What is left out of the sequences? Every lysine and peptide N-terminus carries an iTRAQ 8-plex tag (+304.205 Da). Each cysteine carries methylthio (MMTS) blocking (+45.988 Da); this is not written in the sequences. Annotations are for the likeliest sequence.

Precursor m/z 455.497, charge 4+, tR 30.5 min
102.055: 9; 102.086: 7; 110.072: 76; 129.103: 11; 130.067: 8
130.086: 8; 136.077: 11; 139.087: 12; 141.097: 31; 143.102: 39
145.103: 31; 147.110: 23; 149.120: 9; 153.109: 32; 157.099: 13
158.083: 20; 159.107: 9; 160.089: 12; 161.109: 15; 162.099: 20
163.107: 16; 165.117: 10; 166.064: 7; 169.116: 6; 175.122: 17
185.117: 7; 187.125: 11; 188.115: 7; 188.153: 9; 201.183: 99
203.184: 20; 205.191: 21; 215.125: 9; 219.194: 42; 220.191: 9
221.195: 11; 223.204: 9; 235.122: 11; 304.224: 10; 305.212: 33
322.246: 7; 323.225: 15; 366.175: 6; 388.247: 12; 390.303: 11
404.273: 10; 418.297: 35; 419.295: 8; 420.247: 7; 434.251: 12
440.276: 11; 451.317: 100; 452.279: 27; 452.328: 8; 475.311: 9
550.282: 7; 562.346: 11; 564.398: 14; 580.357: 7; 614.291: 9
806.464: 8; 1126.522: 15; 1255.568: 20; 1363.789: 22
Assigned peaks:
- y1 +K, 451.317
- y2 +I, 564.398
- b1 +E, 434.251
- b6, 1126.522
- b7 +E, 1255.568
- immonium E, 102.055
- immonium Y, 136.077
- tag ion, 305.212
Peptide candidates:
1) EDRYEEEIK - 99%
Chemical formula: C65[13C]14H127N19[15N]2O27 | Share of listed intensity explained: 19% | Cleavages seen: 4 of 8 | Protein's organism: Homo sapiens | Observed mass: 1817.959 Da | Order not fixed by the main ion series: D2-E6

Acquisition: Origin (species): Homo sapiens. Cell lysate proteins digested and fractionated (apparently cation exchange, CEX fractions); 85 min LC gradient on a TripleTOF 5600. Experimental condition: strain: Calu-3; material: cells. The digesting enzyme was trypsin. Tandem mass spectra were obtained on TripleTOF 5600.